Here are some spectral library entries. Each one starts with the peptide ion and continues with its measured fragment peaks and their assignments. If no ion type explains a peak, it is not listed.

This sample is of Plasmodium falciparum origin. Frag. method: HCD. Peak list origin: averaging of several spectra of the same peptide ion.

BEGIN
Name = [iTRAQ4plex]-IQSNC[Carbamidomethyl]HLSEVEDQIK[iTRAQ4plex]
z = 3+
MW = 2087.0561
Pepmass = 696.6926
110.072 = 798 H immonium
145.108 = 257 intact tag
183.113 = 40 internal LS-H2O
201.124 = 50 internal LS
244.094 = 51 internal DQ
251.151 = 58 internal HL
258.194 = 75 b(1)
274.189 = 30 y(1)-NH3
291.216 = 999 y(1)
386.254 = 128 b(2)
404.301 = 350 y(2)
442.715 = 405 b(6)^2
455.276 = 50 b(3)-H2O
473.286 = 54 b(3)
499.257 = 139 b(7)^2
514.350 = 121 y(3)-H2O
515.333 = 323 y(3)-NH3
532.360 = 191 y(3)
533.766 = 170 b(8)-H2O^2
542.772 = 209 b(8)^2
569.320 = 72 b(4)-H2O
587.330 = 264 b(4)
598.289 = 210 b(9)-H2O^2
607.293 = 200 b(9)^2
647.388 = 232 y(4)
656.830 = 63 b(10)^2
690.696 = 31 precursor-H2O^3
719.366 = 131 a(5)
730.335 = 42 b(5)-NH3
747.361 = 506 b(5)
758.420 = 58 y(5)-H2O
776.431 = 234 y(5)
778.865 = 42 b(12)^2
875.500 = 154 y(6)
884.422 = 99 b(6)
1004.544 = 78 y(7)
1091.576 = 207 y(8)
END
Confidence in the match: near certain

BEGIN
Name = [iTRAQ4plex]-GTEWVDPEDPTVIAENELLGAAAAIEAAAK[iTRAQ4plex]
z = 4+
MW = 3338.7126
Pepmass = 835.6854
143.081 = 52 internal AA
145.108 = 69 intact tag
157.133 = 71 internal IA-CO
171.113 = 124 internal LG
181.097 = 267 internal PT-H2O
185.129 = 95 internal IA
199.108 = 123 internal PT
201.124 = 92 internal TV
214.119 = 68 internal AAA
215.139 = 138 internal EL-CO
216.098 = 55 internal EN-CO
226.082 = 75 internal EN-H2O
227.102 = 90 internal PE
242.150 = 71 internal LGA
243.134 = 141 internal EL
244.093 = 188 internal EN
272.125 = 65 internal EAA
280.166 = 85 internal PTV-H2O
291.216 = 681 y(1)
298.176 = 94 internal PTV
314.171 = 95 internal IAE
315.131 = 49 internal AEN
342.130 = 400 internal DPE
357.176 = 141 internal NEL
362.253 = 696 y(2)
385.209 = 78 internal AAIE
432.223 = 205 b(3)
433.290 = 668 y(3)
444.173 = 83 internal AENE
457.157 = 182 internal DPED
504.328 = 749 y(4)
540.231 = 85 internal PEDPT
590.306 = 53 a(4)
615.360 = 140 y(5)-H2O
618.304 = 265 b(4)
633.370 = 855 y(5)
639.300 = 81 internal PEDPTV
717.370 = 350 b(5)
746.454 = 508 y(6)
814.386 = 409 b(6)-H2O
817.493 = 442 y(7)
832.398 = 999 b(6)
888.532 = 342 y(8)
959.567 = 274 y(9)
1030.601 = 83 y(10)
1058.495 = 149 b(8)
1087.630 = 354 y(11)
1173.518 = 431 b(9)
1200.709 = 144 y(12)
1353.613 = 119 b(11)-H2O
END
Confidence in the match: near certain

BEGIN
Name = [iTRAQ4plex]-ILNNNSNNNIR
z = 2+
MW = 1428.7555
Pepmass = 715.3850
145.108 = 999 intact tag
158.092 = 46 y(1)-NH3
175.118 = 315 y(1)
184.071 = 62 internal NS-H2O
200.139 = 47 internal LN-CO
201.099 = 31 internal NN-CO
202.081 = 51 internal NS
228.133 = 49 internal LN
229.092 = 135 internal NN
230.197 = 254 a(1)
258.192 = 379 b(1)
271.175 = 32 y(2)-NH3
288.202 = 82 y(2)
342.176 = 32 internal LNN
343.135 = 32 internal NNN
343.285 = 25 a(2)
371.277 = 80 b(2)
385.218 = 55 y(3)-NH3
402.245 = 71 y(3)
430.166 = 27 internal NNNS
457.325 = 33 a(3)
485.320 = 114 b(3)
499.261 = 50 y(4)-NH3
516.288 = 75 y(4)
599.363 = 86 b(4)
600.358 = 44 b(4) M+1
613.303 = 31 y(5)-NH3
630.331 = 57 y(5)
706.872 = 152 precursor-NH3^2
713.405 = 40 b(5)
717.364 = 358 y(6)
814.380 = 47 y(7)-NH3
831.405 = 125 y(7)
928.423 = 40 y(8)-NH3
945.451 = 140 y(8)
1042.465 = 81 y(9)-NH3
1059.490 = 304 y(9)
1155.550 = 86 y(10)-NH3
1172.574 = 422 y(10)
END
Confidence in the match: near certain

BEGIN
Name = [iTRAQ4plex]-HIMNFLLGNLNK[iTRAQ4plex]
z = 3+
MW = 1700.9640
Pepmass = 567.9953
110.072 = 200 H immonium
143.118 = 25 internal LG-CO
145.108 = 312 intact tag
171.113 = 41 internal LG
172.072 = 90 internal GN
199.181 = 52 internal LL-CO
200.140 = 88 internal NL-CO
227.176 = 28 internal LL
228.135 = 59 internal NL
233.165 = 36 internal FL-CO
234.124 = 55 internal NF-CO
261.159 = 24 internal FL
262.120 = 26 internal NF
263.651 = 25 b(3)^2
282.169 = 187 b(1)
285.157 = 112 internal LGN
291.216 = 728 y(1)
320.673 = 366 b(4)^2
388.233 = 183 y(2)-NH3
394.207 = 262 b(5)^2
395.254 = 269 b(2)
405.259 = 711 y(2)
518.344 = 268 y(3)
526.295 = 192 b(3)
615.359 = 72 y(4)-NH3
632.390 = 160 y(4)
640.338 = 899 b(4)
672.383 = 257 y(5)-NH3
759.412 = 231 a(5)
785.471 = 146 y(6)-NH3
787.407 = 999 b(5)
802.494 = 328 y(6)
900.492 = 284 b(6)
END
Confidence in the match: near certain

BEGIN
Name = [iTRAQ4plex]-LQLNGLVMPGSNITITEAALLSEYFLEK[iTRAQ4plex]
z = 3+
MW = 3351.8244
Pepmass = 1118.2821
136.076 = 115 Y immonium
145.108 = 84 intact tag
155.081 = 51 internal PG
187.144 = 48 internal IT-CO
197.128 = 50 internal IT-H2O
215.139 = 107 internal IT
227.176 = 20 internal LL
228.134 = 60 internal LN
231.097 = 74 internal TE
242.113 = 47 internal PGS
291.215 = 619 y(1)
302.134 = 91 internal TEA
311.138 = 42 internal YF
356.156 = 172 internal PGSN
380.145 = 61 internal SEY
386.252 = 112 b(2)
402.247 = 98 y(2)-H2O
420.257 = 326 y(2)
424.221 = 45 internal YFL
441.246 = 77 internal LVMP
469.240 = 200 internal PGSNI
499.336 = 128 b(3)
533.342 = 260 y(3)
570.289 = 108 internal PGSNIT
613.379 = 162 b(4)
670.400 = 277 b(5)
680.410 = 238 y(4)
755.489 = 154 a(6)
783.486 = 521 b(6)
854.560 = 37 a(7)
865.526 = 60 b(7)-NH3
882.552 = 999 b(7)
954.509 = 45 y(6)-H2O
972.516 = 148 y(6)
996.576 = 39 b(8)-NH3
1059.548 = 485 y(7)
1172.632 = 250 y(8)
1285.716 = 138 y(9)
END
Confidence in the match: near certain